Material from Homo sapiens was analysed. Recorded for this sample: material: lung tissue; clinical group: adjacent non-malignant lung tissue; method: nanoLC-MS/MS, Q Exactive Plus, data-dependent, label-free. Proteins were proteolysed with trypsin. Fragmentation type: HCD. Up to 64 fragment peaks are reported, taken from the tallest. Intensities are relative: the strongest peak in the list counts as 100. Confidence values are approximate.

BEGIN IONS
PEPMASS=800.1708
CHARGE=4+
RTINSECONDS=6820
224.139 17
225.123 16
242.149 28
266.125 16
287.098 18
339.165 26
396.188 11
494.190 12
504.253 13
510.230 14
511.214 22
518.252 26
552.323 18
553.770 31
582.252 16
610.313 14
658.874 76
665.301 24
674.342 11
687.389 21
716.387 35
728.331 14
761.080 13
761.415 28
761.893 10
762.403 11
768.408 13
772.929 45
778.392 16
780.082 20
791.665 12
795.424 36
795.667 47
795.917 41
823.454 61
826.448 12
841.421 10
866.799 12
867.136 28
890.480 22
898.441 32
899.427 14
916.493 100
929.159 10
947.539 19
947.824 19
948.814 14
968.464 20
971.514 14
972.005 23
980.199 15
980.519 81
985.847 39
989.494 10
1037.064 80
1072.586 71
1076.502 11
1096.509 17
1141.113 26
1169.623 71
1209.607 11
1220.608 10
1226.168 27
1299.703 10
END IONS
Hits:
#1 QLNGDAFIGHALQWTLDNVFLSTPNLRR via the M+1 peak (fairly high)
Modified residues: none
Matched intensity: 84%
Bond coverage: 16 of 27
Protein: Collagen alpha-6(VI) chain (COL6A6, A6NMZ7)
Protein positions: 2054-2081
Organism: Homo sapiens
Residues whose order the peaks leave open: Q1-L2, G4-D5, N18-V19, F20-R28
Labelled peaks:
y15²⁺: 916.493
y16²⁺: 980.519
y17²⁺: 1037.064
y11²⁺: 658.874
y20²⁺: 1169.623
y18²⁺: 1072.586
y14²⁺: 823.454
precursor-NH3⁴⁺: 795.667
y13²⁺: 772.929
precursor-NH3⁴⁺ 13C: 795.917
y26³⁺: 985.847
precursor-H2O⁴⁺: 795.424
y12²⁺: 716.387
b9-H2O: 898.441
b11-H2O²⁺: 553.770
b2: 242.149
y19³⁺ 13C: 761.415
y22³⁺ 13C: 867.136
y21²⁺: 1226.168
y19²⁺: 1141.113
b3-NH3: 339.165
b10-H2O²⁺: 518.252
y16-NH3²⁺: 972.005
y23³⁺: 890.480
b5-NH3: 511.214
y20³⁺: 780.082
y25³⁺: 947.824
int(NGD): 287.098
y9²⁺: 552.323
b2-H2O: 224.139
int(GHA): 266.125
b2-NH3: 225.123
b6-NH3: 582.252
y16-H2O²⁺: 971.514
b5-H2O: 510.230
b9-NH3: 899.427
b7-H2O: 728.331
b12-H2O²⁺: 610.313
y19³⁺: 761.080
y7-NH3: 826.448
y22³⁺: 866.799
b4-NH3: 396.188
b13-H2O²⁺: 674.342
b8-H2O: 841.421
y22²⁺: 1299.703
b12-NH3: 1220.608